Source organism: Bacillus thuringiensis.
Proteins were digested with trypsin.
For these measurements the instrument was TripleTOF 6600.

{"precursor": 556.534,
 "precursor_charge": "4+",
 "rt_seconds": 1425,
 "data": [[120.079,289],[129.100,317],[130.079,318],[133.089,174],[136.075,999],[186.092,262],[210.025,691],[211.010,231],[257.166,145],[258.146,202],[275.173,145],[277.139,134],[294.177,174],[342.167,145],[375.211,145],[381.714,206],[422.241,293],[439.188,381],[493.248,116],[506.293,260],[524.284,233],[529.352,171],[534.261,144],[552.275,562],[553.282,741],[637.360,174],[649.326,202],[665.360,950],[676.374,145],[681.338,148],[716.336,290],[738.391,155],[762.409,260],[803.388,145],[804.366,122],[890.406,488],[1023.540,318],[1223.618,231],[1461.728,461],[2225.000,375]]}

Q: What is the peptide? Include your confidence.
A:
1. SDHVLLPPPTLYSSYMFQK: 0.99

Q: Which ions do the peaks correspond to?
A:
136.075  immonium Y
665.360  b6
553.282  y4
552.275  b5
890.406  y7
1461.728  y12
439.188  b4
129.100  y1-18
422.241  y3
716.336  y5
120.079  immonium F
506.293  internal PPPTL
762.409  b7
524.284  a5
381.714  b7^2+
258.146  y2-17
275.173  y2
803.388  y6
534.261  b5-18
277.139  y4^2+

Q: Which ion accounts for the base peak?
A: The signal at m/z 136.075 is annotated immonium Y: the immonium ion of tyrosine.

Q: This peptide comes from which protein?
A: Pesticidal crystal protein Cry5Ba (cry5Ba, Q45712), residues 855 to 873 (shared; other genes: 1).

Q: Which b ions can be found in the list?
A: b4, b5, b6 and b7.

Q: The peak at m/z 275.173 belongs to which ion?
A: The identity of the m/z 275.173 peak is y2: the last 2 residues (QK), charge 1+.